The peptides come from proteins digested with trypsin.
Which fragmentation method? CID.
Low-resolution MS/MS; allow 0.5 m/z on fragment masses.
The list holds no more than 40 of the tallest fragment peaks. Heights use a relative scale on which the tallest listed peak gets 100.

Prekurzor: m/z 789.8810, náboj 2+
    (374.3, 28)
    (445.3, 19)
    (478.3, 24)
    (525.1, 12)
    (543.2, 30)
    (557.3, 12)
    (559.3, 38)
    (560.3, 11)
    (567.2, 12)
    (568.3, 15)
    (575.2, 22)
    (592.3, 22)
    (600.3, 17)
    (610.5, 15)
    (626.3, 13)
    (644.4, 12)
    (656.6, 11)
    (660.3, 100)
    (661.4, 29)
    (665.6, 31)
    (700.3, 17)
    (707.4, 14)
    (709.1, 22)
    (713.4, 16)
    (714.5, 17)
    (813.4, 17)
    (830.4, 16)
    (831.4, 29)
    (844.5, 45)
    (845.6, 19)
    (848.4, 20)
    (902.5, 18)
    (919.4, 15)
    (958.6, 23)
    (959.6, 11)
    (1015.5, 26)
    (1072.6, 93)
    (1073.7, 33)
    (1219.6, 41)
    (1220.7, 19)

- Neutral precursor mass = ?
  1577.747 Da, i.e. (m/z − 1.00728) × 2.

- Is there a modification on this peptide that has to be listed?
  Yes, it bears oxidation on M5.

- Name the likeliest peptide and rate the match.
  GSSQM[Oxidation]GGNIATNAGGIK [almost certain]

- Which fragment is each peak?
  {"y(7)": 660.3, "y(12)": 1072.6, "y(9)": 844.5, "y(13)": 1219.6, "y(6)": 559.3, "y(12) iso1": 1073.7, "y(14)-H2O²⁺": 665.6, "y(7) iso1": 661.4, "b(9)-NH3": 831.4, "y(4)": 374.3, "y(11)": 1015.5, "y(10)": 958.6, "b(9)": 848.4, "y(13) iso1": 1220.7, "y(9) iso1": 845.6, "y(5)": 445.3, "b(9)-H2O": 830.4, "y(8)-H2O": 713.4, "y(13)²⁺": 610.5, "b(10)": 919.4, "y(6) iso1": 560.3, "y(10) iso1": 959.6}